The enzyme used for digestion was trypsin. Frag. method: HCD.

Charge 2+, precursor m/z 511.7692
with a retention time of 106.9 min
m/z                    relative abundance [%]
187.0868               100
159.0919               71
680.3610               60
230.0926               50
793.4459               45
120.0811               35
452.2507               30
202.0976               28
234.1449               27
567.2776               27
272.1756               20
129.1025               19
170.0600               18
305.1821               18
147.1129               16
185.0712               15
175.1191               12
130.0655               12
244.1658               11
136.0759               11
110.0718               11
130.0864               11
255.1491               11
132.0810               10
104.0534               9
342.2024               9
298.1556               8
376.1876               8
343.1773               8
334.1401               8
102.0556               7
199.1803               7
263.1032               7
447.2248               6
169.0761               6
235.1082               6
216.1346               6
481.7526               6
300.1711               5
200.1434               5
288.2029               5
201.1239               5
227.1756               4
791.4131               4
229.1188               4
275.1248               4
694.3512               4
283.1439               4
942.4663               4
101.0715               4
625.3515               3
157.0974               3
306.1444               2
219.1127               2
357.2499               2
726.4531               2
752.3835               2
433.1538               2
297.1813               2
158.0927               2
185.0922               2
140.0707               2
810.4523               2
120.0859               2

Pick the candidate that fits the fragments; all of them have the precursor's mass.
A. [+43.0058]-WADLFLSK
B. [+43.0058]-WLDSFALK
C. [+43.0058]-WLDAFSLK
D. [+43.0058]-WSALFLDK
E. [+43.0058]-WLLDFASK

E

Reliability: confident
Fragment annotation:
147.1129,y1
234.1449,y2
305.1821,y3
452.2507,y4
567.2776,y5
680.3610,y6
793.4459,y7
230.0926,b1
343.1773,b2
129.1025,y1-H2O
130.0864,y1-NH3
216.1346,y2-H2O
202.0976,a1
199.1803,int. LL-CO
201.1239,int. LD-CO
219.1127,int. FA
227.1756,int. LL
229.1188,int. LD
235.1082,int. DF-CO
263.1032,int. DF
306.1444,int. FAS
334.1401,int. DFA
342.2024,int. LLD
376.1876,int. LDF
447.2248,int. LDFA
120.0811,immonium F
159.0919,immonium W